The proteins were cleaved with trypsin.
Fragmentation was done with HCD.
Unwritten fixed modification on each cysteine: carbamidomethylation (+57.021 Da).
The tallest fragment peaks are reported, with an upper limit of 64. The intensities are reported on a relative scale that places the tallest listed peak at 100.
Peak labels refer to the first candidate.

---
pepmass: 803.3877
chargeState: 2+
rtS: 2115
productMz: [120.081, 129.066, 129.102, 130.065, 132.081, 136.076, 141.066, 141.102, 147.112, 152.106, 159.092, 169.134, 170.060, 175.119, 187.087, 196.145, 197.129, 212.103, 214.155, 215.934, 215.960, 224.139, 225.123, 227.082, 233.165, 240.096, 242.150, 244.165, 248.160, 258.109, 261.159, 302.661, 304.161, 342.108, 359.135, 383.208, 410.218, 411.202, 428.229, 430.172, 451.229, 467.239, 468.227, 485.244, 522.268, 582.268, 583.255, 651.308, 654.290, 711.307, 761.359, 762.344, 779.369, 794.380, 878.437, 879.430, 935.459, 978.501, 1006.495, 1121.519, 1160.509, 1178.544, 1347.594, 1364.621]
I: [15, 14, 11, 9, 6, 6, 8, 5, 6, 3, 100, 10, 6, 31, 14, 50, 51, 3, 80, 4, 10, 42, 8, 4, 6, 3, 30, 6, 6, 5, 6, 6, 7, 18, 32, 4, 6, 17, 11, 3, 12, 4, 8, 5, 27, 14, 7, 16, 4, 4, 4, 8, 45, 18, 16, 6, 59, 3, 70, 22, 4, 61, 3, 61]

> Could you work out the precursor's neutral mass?
1604.761 Da; that is (m/z − 1.00728) times 2.

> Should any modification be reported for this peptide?
The answer is no.

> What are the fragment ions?
175.119 y1; 304.161 y2; 451.229 y3; 522.268 y4; 651.308 y5; 779.369 y6; 878.437 y7; 935.459 y8; 1006.495 y9; 1121.519 y10; 1178.544 y11; 1364.621 y12; 242.150 b2; 428.229 b3; 761.359 y6-H2O; 762.344 y6-NH3; 1347.594 y12-NH3; 224.139 b2-H2O; 225.123 b2-NH3; 410.218 b3-H2O; 411.202 b3-NH3; 467.239 b4-H2O; 582.268 b5-H2O; 583.255 b5-NH3; 654.290 b6-NH3; 711.307 b7-NH3; 214.155 a2; 794.380 p-H2O²⁺; 129.066 int AG; 240.096 int QE-H2O; 258.109 int QE; 359.135 int WGD; 430.172 int WGDA; 120.081 Imm-F; 159.092 Imm-W

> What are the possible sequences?
  QLWGDAGVQEAFER | 0.99

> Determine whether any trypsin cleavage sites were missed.
None were missed.

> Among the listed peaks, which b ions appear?
b2 and b3.